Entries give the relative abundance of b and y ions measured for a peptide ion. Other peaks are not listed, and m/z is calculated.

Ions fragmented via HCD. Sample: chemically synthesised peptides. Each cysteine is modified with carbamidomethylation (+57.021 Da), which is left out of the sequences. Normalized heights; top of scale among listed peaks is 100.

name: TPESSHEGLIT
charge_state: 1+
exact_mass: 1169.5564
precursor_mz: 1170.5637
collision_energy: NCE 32
msms:
- [415.182, 3, "b4"]
- [502.214, 6, "b5"]
- [639.273, 24, "b6"]
- [669.357, 24, "y6"]
- [756.389, 8, "y7"]
- [768.316, 51, "b7"]
- [825.337, 42, "b8"]
- [843.421, 9, "y8"]
- [938.421, 100, "b9"]
- [972.463, 6, "y9"]
- [1051.505, 64, "b10"]
- [1069.516, 9, "y10"]

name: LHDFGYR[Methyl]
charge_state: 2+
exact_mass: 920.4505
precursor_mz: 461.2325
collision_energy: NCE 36
msms:
- [189.135, 28, "y1"]
- [251.150, 49, "b2"]
- [352.198, 2, "y2"]
- [366.177, 6, "b3"]
- [404.690, 43, "y6^2"]
- [409.219, 14, "y3"]
- [556.288, 79, "y4"]
- [671.315, 100, "y5"]
- [808.374, 4, "y6"]

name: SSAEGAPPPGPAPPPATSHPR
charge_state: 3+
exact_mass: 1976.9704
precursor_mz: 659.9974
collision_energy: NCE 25
msms:
- [246.108, 1, "b3"]
- [375.151, 2, "b4"]
- [431.730, 3, "y8^2"]
- [480.257, 26, "y9^2"]
- [503.210, 10, "b6"]
- [600.262, 2, "b7"]
- [641.339, 4, "y13^2"]
- [689.865, 10, "y14^2"]
- [738.391, 100, "y15^2"]
- [765.400, 3, "y7"]
- [773.910, 3, "y16^2"]
- [802.421, 7, "y17^2"]
- [851.389, 2, "b10"]
- [862.453, 5, "y8"]
- [866.942, 3, "y18^2"]
- [902.460, 1, "y19^2"]
- [959.506, 8, "y9"]
- [1019.479, 6, "b12"]

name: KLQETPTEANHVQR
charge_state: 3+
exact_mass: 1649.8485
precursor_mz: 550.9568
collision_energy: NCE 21
msms:
- [175.119, 8, "y1"]
- [242.186, 16, "b2"]
- [270.156, 8, "y4^2"]
- [303.178, 12, "y2"]
- [327.178, 12, "y5^2"]
- [362.696, 28, "y6^2"]
- [370.245, 8, "b3"]
- [402.246, 20, "y3"]
- [427.217, 4, "y7^2"]
- [464.243, 8, "b8^2"]
- [499.287, 4, "b4"]
- [499.761, 4, "b9^2"]
- [526.268, 20, "y9^2"]
- [539.305, 20, "y4"]
- [556.783, 4, "b10^2"]
- [576.791, 28, "y10^2"]
- [600.335, 12, "b5"]
- [625.312, 28, "b11^2"]
- [641.313, 24, "y11^2"]
- [674.846, 16, "b12^2"]
- [705.342, 56, "y12^2"]
- [724.385, 8, "y6"]
- [738.876, 16, "b13^2"]
- [761.884, 100, "y13^2"]
- [798.436, 4, "b7"]
- [853.427, 4, "y7"]
- [927.478, 8, "b8"]
- [998.515, 8, "b9"]
- [1051.528, 4, "y9"]
- [1112.558, 8, "b10"]

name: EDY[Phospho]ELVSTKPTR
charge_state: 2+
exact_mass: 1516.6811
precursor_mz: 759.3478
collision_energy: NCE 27
msms:
- [175.119, 4, "y1"]
- [245.077, 2, "b2"]
- [276.167, 1, "y2"]
- [373.219, 37, "y3"]
- [451.277, 3, "y8^2"]
- [488.106, 8, "b3"]
- [501.314, 13, "y4"]
- [515.798, 2, "y9^2"]
- [602.362, 14, "y5"]
- [617.149, 17, "b4"]
- [637.313, 14, "y10^2"]
- [689.394, 100, "y6"]
- [694.826, 7, "y11^2"]
- [730.233, 21, "b5"]
- [788.462, 40, "y7"]
- [829.302, 11, "b6"]
- [901.547, 16, "y8"]
- [916.334, 1, "b7"]
- [1030.589, 6, "y9"]
- [1273.619, 2, "y10"]

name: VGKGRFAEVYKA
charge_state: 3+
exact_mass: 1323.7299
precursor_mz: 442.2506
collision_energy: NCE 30
msms:
- [157.097, 11, "b2"]
- [218.150, 38, "y2"]
- [249.661, 2, "b5^2"]
- [358.714, 2, "b7^2"]
- [381.213, 14, "y3"]
- [423.235, 38, "b8^2"]
- [472.769, 36, "b9^2"]
- [480.282, 6, "y4"]
- [498.315, 2, "b5"]
- [520.780, 26, "y9^2"]
- [554.301, 12, "b10^2"]
- [584.827, 18, "y10^2"]
- [609.324, 4, "y5"]
- [613.338, 100, "y11^2"]
- [618.348, 3, "b11^2"]
- [680.361, 1, "y6"]
- [716.420, 2, "b7"]
- [827.430, 2, "y7"]
- [845.463, 50, "b8"]
- [944.531, 23, "b9"]
- [1107.595, 4, "b10"]

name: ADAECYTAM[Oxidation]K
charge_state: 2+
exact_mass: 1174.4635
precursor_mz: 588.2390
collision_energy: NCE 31
msms:
- [147.113, 26, "y1"]
- [187.071, 85, "b2"]
- [258.108, 52, "b3"]
- [294.148, 42, "y2"]
- [365.185, 36, "y3"]
- [387.151, 33, "b4"]
- [395.167, 17, "y6^2"]
- [466.233, 78, "y4"]
- [629.296, 71, "y5"]
- [789.327, 100, "y6"]
- [918.370, 26, "y7"]
- [989.407, 19, "y8"]

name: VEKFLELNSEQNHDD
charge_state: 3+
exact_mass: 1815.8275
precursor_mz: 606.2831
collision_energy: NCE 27
msms:
- [134.045, 22, "y1"]
- [229.118, 45, "b2"]
- [249.072, 10, "y2"]
- [314.620, 10, "y5^2"]
- [373.708, 15, "b6^2"]
- [379.141, 8, "y6^2"]
- [386.131, 22, "y3"]
- [422.657, 22, "y7^2"]
- [479.678, 12, "y8^2"]
- [487.271, 15, "b8^2"]
- [500.174, 35, "y4"]
- [504.282, 15, "b4"]
- [530.787, 20, "b9^2"]
- [617.366, 22, "b5"]
- [628.232, 62, "y5"]
- [746.408, 73, "b6"]
- [757.275, 43, "y6"]
- [794.866, 40, "y13^2"]
- [844.307, 100, "y7"]
- [859.387, 40, "y14^2"]
- [958.350, 58, "y8"]
- [973.535, 10, "b8"]
- [1071.434, 10, "y9"]

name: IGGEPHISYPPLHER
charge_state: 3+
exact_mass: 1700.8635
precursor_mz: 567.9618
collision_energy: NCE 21
msms:
- [171.113, 10, "b2"]
- [175.119, 1, "y1"]
- [228.134, 2, "b3"]
- [296.148, 2, "b6^2"]
- [352.690, 3, "b7^2"]
- [357.177, 12, "b4"]
- [374.709, 47, "y6^2"]
- [396.206, 2, "b8^2"]
- [441.220, 4, "y3"]
- [456.240, 3, "y7^2"]
- [477.738, 8, "b9^2"]
- [499.756, 3, "y8^2"]
- [526.264, 10, "b10^2"]
- [554.305, 3, "y4"]
- [556.298, 4, "y9^2"]
- [574.790, 2, "b11^2"]
- [591.289, 4, "b6"]
- [624.828, 1, "y10^2"]
- [631.332, 2, "b12^2"]
- [651.357, 22, "y5"]
- [673.354, 41, "y11^2"]
- [704.373, 2, "b7"]
- [737.875, 1, "y12^2"]
- [748.410, 15, "y6"]
- [764.383, 1, "b14^2"]
- [766.386, 31, "y13^2"]
- [791.405, 3, "b8"]
- [794.897, 100, "y14^2"]
- [911.473, 2, "y7"]
- [954.468, 18, "b9"]
- [998.505, 4, "y8"]

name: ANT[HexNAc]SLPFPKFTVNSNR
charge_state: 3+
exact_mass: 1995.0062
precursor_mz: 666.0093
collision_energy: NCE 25
msms:
- [175.119, 2, "y1"]
- [490.237, 3, "y4"]
- [531.788, 20, "y9^2"]
- [653.838, 100, "b10^2"]
- [690.353, 5, "y6"]
- [710.391, 13, "y12^2"]
- [753.896, 26, "b12^2"]
- [837.421, 5, "y7"]
- [934.452, 5, "b7"]
- [1062.569, 18, "y9"]
- [1209.637, 3, "y10"]
- [1306.668, 57, "b10"]

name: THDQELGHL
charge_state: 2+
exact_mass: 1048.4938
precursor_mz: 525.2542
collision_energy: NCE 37
msms:
- [132.102, 2, "y1"]
- [239.114, 100, "b2"]
- [269.161, 68, "y2"]
- [326.182, 45, "y3"]
- [354.141, 21, "b3"]
- [439.266, 16, "y4"]
- [474.730, 23, "y8^2"]
- [482.199, 12, "b4"]
- [568.309, 4, "y5"]
- [611.242, 22, "b5"]
- [696.367, 7, "y6"]
- [724.326, 6, "b6"]
- [781.348, 25, "b7"]
- [811.394, 32, "y7"]

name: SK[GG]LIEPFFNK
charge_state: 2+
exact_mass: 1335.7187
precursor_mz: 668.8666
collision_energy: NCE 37
msms:
- [147.113, 13, "y1"]
- [261.156, 41, "y2"]
- [330.177, 23, "b2"]
- [391.198, 8, "y6^2"]
- [408.224, 43, "y3"]
- [443.261, 33, "b3"]
- [555.293, 13, "y4"]
- [556.345, 3, "b4"]
- [652.345, 100, "y5"]
- [685.388, 6, "b5"]
- [781.388, 14, "y6"]
- [894.472, 17, "y7"]
- [929.509, 2, "b7"]
- [1007.556, 20, "y8"]

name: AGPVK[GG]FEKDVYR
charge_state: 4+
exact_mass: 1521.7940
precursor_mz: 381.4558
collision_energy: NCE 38
msms:
- [129.066, 25, "b2"]
- [175.119, 45, "y1"]
- [226.119, 8, "b3"]
- [284.166, 2, "b5^2"]
- [325.187, 2, "b4"]
- [338.182, 47, "y2"]
- [340.690, 6, "y5^2"]
- [405.211, 7, "y6^2"]
- [437.251, 73, "y3"]
- [478.745, 14, "y7^2"]
- [543.783, 2, "b9^2"]
- [552.278, 100, "y4"]
- [599.814, 8, "y8^2"]
- [649.349, 2, "y9^2"]
- [680.373, 43, "y5"]
- [809.415, 38, "y6"]
- [956.484, 63, "y7"]
- [1198.621, 2, "y8"]